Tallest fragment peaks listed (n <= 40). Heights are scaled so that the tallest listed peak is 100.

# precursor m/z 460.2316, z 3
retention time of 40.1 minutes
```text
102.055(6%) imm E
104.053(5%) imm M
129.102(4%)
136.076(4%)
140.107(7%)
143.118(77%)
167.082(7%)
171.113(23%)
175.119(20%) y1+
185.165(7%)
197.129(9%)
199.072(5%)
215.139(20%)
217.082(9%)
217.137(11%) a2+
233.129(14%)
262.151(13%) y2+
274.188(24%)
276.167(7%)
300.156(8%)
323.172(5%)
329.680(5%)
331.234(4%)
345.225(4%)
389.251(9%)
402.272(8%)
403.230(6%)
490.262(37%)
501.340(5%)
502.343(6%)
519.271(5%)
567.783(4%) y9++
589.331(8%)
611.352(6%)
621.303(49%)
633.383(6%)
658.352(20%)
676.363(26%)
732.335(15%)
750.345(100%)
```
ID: MLVIEQC[Carbamidomethyl]KN[Deamidated]SR, probability 30%; something else, probability 70%
Measured neutral mass: 1377.673 Da

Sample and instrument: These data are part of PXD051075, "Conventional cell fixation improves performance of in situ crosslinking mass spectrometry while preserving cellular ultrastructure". Species listed for the study: Escherichia coli and Homo sapiens. Recorded for this sample: strain: A549; material: cells; treatment: no fixation; dose: 1 mM labeling reagent; time: 30 min labeling; medium: Ham's F-12K with 10% FBS. The peptides come from proteins digested with trypsin. Precursors were fragmented using HCD; instrument: Orbitrap Eclipse.